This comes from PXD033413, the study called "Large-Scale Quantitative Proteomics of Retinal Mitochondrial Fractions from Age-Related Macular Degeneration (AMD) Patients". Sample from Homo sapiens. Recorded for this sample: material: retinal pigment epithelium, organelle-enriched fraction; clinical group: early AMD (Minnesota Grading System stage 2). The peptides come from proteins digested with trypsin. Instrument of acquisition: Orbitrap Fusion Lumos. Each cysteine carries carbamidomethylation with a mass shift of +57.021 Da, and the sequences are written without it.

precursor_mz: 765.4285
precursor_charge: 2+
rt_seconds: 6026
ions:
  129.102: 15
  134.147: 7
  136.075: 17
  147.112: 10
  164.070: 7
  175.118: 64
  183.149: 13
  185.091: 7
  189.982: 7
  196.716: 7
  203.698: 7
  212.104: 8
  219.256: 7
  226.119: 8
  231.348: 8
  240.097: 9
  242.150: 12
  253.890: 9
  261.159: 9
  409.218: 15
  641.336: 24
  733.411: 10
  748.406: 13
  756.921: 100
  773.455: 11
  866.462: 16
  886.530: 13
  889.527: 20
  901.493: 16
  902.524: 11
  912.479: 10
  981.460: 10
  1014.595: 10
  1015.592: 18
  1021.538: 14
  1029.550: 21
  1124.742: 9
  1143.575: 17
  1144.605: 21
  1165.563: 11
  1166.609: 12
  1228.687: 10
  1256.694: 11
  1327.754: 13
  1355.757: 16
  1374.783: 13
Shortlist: {"RAGLNEFIQNLVR": "confident, 98%"}
Modified residues: none | Bond coverage: 6 of 12 | Organism: Homo sapiens | Neutral mass: 1528.842 Da | Residues whose order the peaks leave open: R1-E6, F7-I8
Interpreted peaks: 175.118: y1+ | 889.527: y7+ | 641.336: b6+ | 901.493: b8+ | 1029.550: b9+ | 1143.575: b10+ | 1256.694: b11+ | 1355.757: b12+ | 1228.687: y10-NH3+ | 1327.754: a12+ | 756.921: p-NH3++ | 242.150: int(IQ) | 261.159: int(FI)